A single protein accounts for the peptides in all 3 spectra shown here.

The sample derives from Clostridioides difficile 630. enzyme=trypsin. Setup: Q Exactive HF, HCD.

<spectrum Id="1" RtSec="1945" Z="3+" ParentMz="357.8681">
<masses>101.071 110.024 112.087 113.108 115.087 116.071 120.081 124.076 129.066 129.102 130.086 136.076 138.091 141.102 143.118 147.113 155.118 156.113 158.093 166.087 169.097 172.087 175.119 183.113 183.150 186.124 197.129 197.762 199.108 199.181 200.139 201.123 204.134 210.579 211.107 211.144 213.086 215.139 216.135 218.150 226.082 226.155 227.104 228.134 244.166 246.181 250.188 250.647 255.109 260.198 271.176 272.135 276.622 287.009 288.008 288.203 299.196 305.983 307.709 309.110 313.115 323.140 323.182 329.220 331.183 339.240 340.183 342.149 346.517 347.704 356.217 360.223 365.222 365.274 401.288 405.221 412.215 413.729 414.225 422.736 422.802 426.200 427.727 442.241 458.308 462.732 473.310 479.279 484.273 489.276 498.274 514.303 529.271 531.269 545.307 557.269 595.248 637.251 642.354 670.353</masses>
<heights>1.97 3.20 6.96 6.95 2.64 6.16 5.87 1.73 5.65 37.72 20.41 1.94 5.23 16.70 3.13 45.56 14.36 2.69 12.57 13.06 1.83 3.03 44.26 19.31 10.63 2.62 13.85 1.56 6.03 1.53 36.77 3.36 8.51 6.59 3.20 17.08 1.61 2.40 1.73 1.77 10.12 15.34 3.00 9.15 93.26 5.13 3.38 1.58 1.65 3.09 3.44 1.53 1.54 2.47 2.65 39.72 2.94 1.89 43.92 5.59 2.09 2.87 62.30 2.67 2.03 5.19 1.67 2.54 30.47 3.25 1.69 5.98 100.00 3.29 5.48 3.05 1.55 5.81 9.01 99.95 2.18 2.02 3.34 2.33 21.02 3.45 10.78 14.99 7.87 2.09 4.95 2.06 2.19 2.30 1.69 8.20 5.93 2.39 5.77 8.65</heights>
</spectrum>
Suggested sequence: NLDDRGIIR
Conf.: very high
Fragment assignments:
365.222,y6^2
422.736,y7^2
175.119,y1
307.709,y5^2
288.203,y2
200.139,a2
458.308,y4
479.279,y8^2
158.093,y1-NH3
228.134,b2
414.225,y7-NH3^2
112.087,R-NH3 immonium
413.729,y7-H2O^2
401.288,y3
271.176,y2-NH3
211.107,b2-NH3
299.196,y5-NH3^2
442.241,DRGI internal
356.217,y6-H2O^2
272.135,DR internal

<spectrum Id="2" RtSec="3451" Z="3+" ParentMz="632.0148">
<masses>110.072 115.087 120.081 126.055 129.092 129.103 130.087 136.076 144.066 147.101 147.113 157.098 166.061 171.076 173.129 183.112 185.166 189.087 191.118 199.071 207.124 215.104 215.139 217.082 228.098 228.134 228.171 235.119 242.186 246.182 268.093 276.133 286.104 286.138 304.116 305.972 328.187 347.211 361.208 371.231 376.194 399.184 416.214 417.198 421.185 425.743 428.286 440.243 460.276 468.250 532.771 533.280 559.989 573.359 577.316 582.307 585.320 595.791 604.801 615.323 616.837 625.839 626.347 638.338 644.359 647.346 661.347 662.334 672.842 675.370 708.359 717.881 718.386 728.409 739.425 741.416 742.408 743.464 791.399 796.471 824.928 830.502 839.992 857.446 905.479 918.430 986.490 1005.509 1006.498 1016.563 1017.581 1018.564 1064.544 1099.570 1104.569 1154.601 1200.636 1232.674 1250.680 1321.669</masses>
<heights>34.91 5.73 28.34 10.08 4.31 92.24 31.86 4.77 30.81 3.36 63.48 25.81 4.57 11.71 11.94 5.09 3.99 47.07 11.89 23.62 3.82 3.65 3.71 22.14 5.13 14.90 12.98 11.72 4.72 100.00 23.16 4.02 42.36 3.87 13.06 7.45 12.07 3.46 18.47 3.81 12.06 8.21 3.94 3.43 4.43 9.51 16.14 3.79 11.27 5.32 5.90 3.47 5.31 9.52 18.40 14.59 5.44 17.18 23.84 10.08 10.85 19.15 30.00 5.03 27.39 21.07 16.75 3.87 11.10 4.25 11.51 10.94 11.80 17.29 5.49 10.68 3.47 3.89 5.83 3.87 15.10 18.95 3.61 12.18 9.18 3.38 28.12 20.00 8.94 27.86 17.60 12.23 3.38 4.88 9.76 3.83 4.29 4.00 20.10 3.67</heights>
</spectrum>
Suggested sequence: DTSLKVPHGESGIIVDVK
Conf.: very high
Fragment assignments:
246.182,y2
129.103,y1-H2O
147.113,y1
189.087,a2
286.104,b3-H2O
110.072,H immonium
130.087,y1-NH3
626.347,p-NH3^3
1016.563,y10
644.359,b6
604.801,b12^2
199.071,b2-H2O
217.082,b2
1250.680,y12
625.839,y12^2
830.502,y8
361.208,y3
577.316,y11^2
595.791,b12-H2O^2
661.347,b13^2
428.286,SLKV internal
824.928,b16^2
304.116,b3
228.171,y2-H2O
328.187,IVD internal
718.386,b14^2 iso1
235.119,PH internal
460.276,y4
717.881,b14^2
616.837,y12-H2O^2
741.416,b7
573.359,y5
399.184,b4-H2O
532.771,b10^2
739.425,y14^2
468.250,b9^2
559.989,y16^3
242.186,LK internal
421.185,PHGE internal
675.370,y13^2
1232.674,y12-H2O
743.464,y7
207.124,PH-CO internal
371.231,SGII internal
1321.669,b13
215.104,VD internal
417.198,b4
1064.544,b10

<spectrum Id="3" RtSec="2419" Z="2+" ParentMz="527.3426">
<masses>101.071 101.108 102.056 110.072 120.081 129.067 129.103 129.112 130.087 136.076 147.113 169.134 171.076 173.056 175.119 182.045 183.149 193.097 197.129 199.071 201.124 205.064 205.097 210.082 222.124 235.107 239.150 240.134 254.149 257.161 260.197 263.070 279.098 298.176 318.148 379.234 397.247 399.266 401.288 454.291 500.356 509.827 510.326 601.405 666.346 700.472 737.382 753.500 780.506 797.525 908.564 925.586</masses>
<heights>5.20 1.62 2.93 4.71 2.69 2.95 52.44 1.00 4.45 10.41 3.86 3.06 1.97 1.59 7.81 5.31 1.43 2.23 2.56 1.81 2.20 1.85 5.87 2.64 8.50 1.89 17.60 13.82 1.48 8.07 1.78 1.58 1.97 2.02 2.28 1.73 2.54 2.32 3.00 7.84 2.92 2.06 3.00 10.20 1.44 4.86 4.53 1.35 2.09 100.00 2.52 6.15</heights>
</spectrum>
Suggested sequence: KQPVTVLLR
Conf.: very high
Fragment assignments:
797.525,y7
239.150,b2-H2O
240.134,b2-NH3
601.405,y5
257.161,b2
454.291,y8-H2O^2
175.119,y1
925.586,y8
101.071,Q immonium
700.472,y6
169.134,PV-CO internal
510.326,PVTVL internal
401.288,y3
500.356,y4
197.129,PV internal
397.247,PVTV internal
908.564,y8-NH3
399.266,y7^2
201.124,VT internal
780.506,y7-NH3
298.176,PVT internal
101.108,a1

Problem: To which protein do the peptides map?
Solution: DNA-directed RNA polymerase subunit beta (rpoB, Q18CF1).

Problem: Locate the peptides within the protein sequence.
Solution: KQPVTVLLR (188-196), NLDDRGIIR (836-844), DTSLKVPHGESGIIVDVK (887-904).

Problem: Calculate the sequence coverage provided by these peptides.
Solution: Sequence coverage is 3% (36 of 1238 residues).